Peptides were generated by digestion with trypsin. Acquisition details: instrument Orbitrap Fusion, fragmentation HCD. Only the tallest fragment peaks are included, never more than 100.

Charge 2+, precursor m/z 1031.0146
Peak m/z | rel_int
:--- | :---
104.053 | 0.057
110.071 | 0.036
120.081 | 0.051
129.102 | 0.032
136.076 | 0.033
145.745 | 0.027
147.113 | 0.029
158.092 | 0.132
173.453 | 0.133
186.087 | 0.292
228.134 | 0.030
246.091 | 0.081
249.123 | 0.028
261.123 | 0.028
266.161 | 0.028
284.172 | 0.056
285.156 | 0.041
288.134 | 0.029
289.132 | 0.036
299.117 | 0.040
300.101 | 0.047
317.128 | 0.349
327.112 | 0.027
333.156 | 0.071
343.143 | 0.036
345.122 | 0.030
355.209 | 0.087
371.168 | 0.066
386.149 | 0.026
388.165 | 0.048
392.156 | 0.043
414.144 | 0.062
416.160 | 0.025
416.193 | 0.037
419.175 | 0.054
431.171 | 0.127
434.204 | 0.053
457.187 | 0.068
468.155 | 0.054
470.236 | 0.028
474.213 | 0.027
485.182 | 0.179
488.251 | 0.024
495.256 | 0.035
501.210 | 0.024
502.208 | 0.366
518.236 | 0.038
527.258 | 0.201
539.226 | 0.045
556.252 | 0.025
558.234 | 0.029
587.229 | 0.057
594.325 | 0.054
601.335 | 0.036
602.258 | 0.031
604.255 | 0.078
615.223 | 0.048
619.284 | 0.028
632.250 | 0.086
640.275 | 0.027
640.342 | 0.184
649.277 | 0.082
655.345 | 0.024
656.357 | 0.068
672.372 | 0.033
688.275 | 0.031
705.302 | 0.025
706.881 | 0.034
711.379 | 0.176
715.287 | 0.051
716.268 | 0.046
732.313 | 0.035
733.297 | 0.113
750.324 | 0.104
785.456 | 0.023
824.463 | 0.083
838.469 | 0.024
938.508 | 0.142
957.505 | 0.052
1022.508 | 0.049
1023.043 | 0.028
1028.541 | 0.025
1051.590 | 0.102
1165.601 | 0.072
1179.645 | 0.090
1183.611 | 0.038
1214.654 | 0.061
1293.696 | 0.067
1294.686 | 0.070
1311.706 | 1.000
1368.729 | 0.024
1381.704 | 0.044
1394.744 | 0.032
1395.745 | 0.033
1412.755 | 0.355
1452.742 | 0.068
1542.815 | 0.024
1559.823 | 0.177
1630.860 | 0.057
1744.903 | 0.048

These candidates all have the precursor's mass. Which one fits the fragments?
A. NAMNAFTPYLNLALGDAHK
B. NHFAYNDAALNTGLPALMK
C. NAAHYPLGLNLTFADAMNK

Choice A, NAMNAFTPYLNLALGDAHK.

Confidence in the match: 0.99
Peak identities: 1311.706: y12 | 502.208: b5 | 1412.755: y13 | 317.128: b3 | 186.087: b2 | 527.258: y5 | 640.342: y6 | 485.182: b5-NH3 | 1559.823: y14 | 711.379: y7 | 938.508: y9 | 158.092: a2 | 431.171: b4 | 733.297: b7-NH3 | 750.324: b7 | 1051.590: y10 | 355.209: y3 | 632.250: b6-NH3 | 824.463: y8 | 649.277: b6 | 246.091: internal MN | 333.156: internal NAF | 1294.686: y12-NH3 | 656.357: y12^2 | 1293.696: y12-H2O | 414.144: b4-NH3 | 1214.654: y11 | 104.053: imm(M) | 1630.860: y15 | 284.172: y2 | 434.204: internal NAFT | 120.081: imm(F) | 1022.508: prec-NH3^2 | 1744.903: y16 | 388.165: internal AMNA | 300.101: b3-NH3 | 299.117: b3-H2O | 289.132: a3 | 110.071: imm(H) | 601.335: internal PYLNL | 732.313: b7-H2O | 706.881: y13^2 | 1395.745: y13-H2O M+1 | 136.076: imm(Y) | 672.372: internal PYLNLA | 1394.744: y13-H2O | 129.102: y1-H2O | 228.134: internal LN | 147.113: y1 | 249.123: internal FT | 261.123: internal PY | 470.236: y4 | 266.161: y2-H2O | 474.213: a5 | 488.251: internal PYLN